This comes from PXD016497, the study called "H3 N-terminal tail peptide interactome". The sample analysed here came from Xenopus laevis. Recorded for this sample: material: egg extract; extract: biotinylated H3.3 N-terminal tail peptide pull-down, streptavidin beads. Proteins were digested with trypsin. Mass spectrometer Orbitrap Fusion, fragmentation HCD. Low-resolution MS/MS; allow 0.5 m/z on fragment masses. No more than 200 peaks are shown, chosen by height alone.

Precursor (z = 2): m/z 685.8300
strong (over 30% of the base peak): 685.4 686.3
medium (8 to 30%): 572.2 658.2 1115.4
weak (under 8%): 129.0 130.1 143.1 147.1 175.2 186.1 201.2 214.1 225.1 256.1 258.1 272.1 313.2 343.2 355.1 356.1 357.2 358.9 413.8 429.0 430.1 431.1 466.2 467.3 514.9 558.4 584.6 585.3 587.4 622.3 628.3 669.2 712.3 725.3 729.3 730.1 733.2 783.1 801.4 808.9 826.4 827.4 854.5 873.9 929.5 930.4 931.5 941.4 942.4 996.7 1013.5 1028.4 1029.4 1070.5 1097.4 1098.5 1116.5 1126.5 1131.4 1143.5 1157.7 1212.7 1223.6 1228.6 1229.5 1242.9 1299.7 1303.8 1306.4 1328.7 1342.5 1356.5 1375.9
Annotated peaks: 175.2 is y1 +R; 466.2 is y3 +YK; 725.3 is y6 +SGD; 826.4 is y7 +T; 413.8 is y7++; 941.4 is y8 +D; 1028.4 is y9 +S; 514.9 is y9++; 1115.4 is y10 +S; 558.4 is y10++; 1228.6 is y11 +I; 1299.7 is y12 +A; 143.1 is b2 +AA; 256.1 is b3 +I; 343.2 is b4 +S; 430.1 is b5 +S; 733.2 is b8 +DTS; 1097.4 is y10-H2O; 1098.5 is y10-NH3; 628.3 is b7-H2O; 827.4 is y7 M+1; 942.4 is y8 M+1; 1029.4 is y9 M+1; 1116.5 is y10 M+1; 1229.5 is y11 M+1
Top hit: AAISSDTSGDYKR
Confidence in the match: almost certain
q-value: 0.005
Neutral mass: 1369.645 Da